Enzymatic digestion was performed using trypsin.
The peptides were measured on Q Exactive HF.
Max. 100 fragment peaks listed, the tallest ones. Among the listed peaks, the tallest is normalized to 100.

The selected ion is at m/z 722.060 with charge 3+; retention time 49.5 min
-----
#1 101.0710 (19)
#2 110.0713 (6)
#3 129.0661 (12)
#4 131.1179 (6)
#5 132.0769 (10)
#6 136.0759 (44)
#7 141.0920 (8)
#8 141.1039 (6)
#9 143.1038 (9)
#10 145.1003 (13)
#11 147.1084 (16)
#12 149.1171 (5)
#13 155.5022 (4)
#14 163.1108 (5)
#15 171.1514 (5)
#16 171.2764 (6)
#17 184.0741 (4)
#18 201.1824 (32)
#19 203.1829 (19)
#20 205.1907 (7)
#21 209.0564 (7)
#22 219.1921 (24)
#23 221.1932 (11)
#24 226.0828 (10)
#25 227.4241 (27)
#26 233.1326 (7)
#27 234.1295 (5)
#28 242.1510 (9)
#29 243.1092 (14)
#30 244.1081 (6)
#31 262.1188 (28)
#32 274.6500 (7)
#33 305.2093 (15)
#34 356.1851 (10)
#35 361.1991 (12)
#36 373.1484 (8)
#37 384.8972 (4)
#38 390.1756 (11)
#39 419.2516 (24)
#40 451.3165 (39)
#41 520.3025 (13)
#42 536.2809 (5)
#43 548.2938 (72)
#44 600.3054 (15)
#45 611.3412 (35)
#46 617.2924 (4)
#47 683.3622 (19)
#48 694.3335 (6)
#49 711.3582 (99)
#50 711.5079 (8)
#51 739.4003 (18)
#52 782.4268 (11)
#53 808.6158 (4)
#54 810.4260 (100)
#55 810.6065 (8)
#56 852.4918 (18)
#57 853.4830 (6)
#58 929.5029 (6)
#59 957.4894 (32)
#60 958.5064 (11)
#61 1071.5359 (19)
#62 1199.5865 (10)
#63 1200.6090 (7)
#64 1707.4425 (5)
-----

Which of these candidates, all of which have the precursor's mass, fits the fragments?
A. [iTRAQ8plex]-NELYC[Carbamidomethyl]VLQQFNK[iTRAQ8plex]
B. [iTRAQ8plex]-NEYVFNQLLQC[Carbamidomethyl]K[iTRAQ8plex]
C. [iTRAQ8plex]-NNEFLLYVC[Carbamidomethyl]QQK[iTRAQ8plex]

Final answer: B, [iTRAQ8plex]-NEYVFNQLLQC[Carbamidomethyl]K[iTRAQ8plex].

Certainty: 0.99
Marked peaks:
101.0710  imm Q
136.0759  imm Y
243.1092  NQ internal
262.1188  FN internal
305.2093  tag ion
390.1756  FNQ internal
419.2516  b1
451.3165  y1
520.3025  a2
548.2938  b2
611.3412  y2
683.3622  a3
694.3335  b3-NH3
711.3582  b3
739.4003  y3
782.4268  a4
810.4260  b4
852.4918  y4
957.4894  b5
1071.5359  b6
1199.5865  b7